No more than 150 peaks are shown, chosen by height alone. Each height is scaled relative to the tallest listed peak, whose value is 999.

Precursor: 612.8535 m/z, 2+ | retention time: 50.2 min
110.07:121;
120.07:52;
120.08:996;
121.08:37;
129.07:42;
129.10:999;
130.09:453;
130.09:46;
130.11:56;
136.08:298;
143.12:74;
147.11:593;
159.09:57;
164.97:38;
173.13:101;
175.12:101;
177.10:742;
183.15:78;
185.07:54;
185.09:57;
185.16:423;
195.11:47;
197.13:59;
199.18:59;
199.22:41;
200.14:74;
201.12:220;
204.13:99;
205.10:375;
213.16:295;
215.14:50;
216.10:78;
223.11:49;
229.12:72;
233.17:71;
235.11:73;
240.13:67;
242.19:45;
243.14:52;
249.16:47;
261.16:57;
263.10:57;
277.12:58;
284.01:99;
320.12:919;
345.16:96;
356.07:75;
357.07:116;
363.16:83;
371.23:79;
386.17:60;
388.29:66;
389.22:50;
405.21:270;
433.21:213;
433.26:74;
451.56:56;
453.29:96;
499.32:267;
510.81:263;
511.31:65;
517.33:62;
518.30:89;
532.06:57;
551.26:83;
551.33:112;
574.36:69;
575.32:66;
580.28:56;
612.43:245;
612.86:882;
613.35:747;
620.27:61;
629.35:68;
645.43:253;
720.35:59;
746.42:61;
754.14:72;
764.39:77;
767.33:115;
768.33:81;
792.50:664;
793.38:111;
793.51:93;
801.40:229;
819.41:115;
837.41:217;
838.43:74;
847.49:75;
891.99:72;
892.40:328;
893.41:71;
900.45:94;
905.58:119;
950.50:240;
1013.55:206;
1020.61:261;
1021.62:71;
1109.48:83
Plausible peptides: {"GFDLFKELKK": "99%"}
PTMs: none; Formula: C59H93N13O15; Calculated mass: 1223.6914 Da; Precursor error: +0.8 ppm; Cleavages seen: 8 of 9; Protein: Serpin B13 (SERPINB13, Q9UIV8); Location: 12-21; Protein's organism: Homo sapiens; Order not fixed by the main ion series: G1-F2
Assigned peaks: 147.11 [y1+]; 388.29 [y3+]; 517.33 [y4+]; 645.43 [y5+]; 792.50 [y6+]; 905.58 [y7+]; 453.29 [y7++]; 1020.61 [y8+]; 510.81 [y8++]; 205.10 [b2+]; 320.12 [b3+]; 433.21 [b4+]; 837.41 [b7+]; 950.50 [b8+]; 129.10 [y1-H2O+]; 130.09 [y1-NH3+]; 499.32 [y4-H2O+]; 819.41 [b7-H2O+]; 177.10 [a2+]; 405.21 [a4+]; 612.86 [p++]; 201.12 [internal-DL-CO]; 215.14 [internal-EL-CO]; 229.12 [internal-DL]; 233.17 [internal-LF-CO]; 235.11 [internal-FD-CO]; 242.19 [internal-LK]; 243.14 [internal-EL]; 261.16 [internal-LF]; 263.10 [internal-FD]; 371.23 [internal-KEL]; 518.30 [internal-LFKE]; 120.08 [imm F]; 121.08 [imm F M+1]; 130.11 [y1-H2O+ M+1]; 511.31 [y8++ M+1]; 613.35 [p++ M+1]; 1021.62 [y8+ M+1]

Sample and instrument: Sample: Homo sapiens. MS/MS fragmentation: HCD.